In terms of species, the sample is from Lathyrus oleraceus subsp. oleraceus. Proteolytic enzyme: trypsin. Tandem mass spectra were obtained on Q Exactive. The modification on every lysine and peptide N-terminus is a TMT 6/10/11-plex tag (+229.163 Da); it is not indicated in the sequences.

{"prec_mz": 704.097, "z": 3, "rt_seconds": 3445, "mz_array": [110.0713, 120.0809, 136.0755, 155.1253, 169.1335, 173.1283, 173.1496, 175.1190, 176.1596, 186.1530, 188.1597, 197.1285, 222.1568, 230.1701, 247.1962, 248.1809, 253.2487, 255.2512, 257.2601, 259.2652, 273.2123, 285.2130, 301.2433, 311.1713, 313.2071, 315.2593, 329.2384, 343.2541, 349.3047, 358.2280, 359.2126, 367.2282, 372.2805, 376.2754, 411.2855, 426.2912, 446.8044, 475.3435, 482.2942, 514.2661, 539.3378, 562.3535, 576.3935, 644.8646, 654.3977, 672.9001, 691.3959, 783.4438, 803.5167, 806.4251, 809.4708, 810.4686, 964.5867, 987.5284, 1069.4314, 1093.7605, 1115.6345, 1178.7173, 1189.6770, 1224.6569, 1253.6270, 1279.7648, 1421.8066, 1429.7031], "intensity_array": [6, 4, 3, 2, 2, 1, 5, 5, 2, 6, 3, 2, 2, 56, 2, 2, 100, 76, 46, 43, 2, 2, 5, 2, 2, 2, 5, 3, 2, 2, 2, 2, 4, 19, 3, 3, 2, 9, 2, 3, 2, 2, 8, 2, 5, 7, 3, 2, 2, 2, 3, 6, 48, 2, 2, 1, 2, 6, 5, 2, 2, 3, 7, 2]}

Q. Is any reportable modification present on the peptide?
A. None.

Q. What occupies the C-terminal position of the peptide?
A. Lysine (K).

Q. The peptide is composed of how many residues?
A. The peptide is 12 residues long.

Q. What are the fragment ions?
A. 230.17: intact tag; 964.59: b4; 376.28: y1; 475.34: y2; 576.39: y3; 1421.81: b8; 1178.72: b6; 329.24: b1; 301.24: a1; 136.08: imm(Y); 809.47: b10-H2O^2+; 803.52: y5; 539.34: b5^2+

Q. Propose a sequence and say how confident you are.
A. VKYDLTENLTVK
P(correct): 0.99

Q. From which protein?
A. Uncharacterized protein (KIW84_070198, A0A9D4VFM4, Pisum sativum), residues 118 to 129.

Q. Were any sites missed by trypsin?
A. 1, namely after K2.

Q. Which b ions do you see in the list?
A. b1, b4, b5, b6 and b8.

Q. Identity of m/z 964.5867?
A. mz=964.5867; ion=b4; description=the first 4 residues (VKYD), charge 1+